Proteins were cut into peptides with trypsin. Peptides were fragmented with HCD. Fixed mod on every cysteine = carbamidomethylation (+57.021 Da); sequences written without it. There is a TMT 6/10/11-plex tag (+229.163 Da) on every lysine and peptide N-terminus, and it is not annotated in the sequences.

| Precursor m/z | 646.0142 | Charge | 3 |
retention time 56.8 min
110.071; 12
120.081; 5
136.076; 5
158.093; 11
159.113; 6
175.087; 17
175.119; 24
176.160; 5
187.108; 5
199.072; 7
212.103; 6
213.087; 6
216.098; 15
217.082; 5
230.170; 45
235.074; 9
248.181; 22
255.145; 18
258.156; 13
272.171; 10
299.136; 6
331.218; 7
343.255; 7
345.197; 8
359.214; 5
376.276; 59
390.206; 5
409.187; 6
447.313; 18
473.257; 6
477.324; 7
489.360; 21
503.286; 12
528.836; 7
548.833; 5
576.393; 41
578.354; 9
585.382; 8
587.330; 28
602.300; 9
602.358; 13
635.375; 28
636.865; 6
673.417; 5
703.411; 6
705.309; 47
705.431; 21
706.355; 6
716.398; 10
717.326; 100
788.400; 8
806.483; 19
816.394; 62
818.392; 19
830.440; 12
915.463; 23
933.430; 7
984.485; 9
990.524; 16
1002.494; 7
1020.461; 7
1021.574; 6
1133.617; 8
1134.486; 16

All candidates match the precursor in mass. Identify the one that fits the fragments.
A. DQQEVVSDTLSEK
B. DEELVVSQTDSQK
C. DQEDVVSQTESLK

Choice C (DQEDVVSQTESLK). Matched b and y fragment ions: 5 for A, 2 for B and 13 for C.

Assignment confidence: high, 99%
Peak annotations: y1 +K 376.28 | y2 +L 489.36 | y3 +S 576.39 | y4 +E 705.43 | y5 +T 806.48 | y7 +SQ 1021.57 | b1 +D 345.20 | b2 +Q 473.26 | b3 +E 602.30 | b4 +D 717.33 | b5 +V 816.39 | b6 +V 915.46 | b7 +S 1002.49 | b7-H2O 984.49 | a5 788.40 | cleaved tag 230.17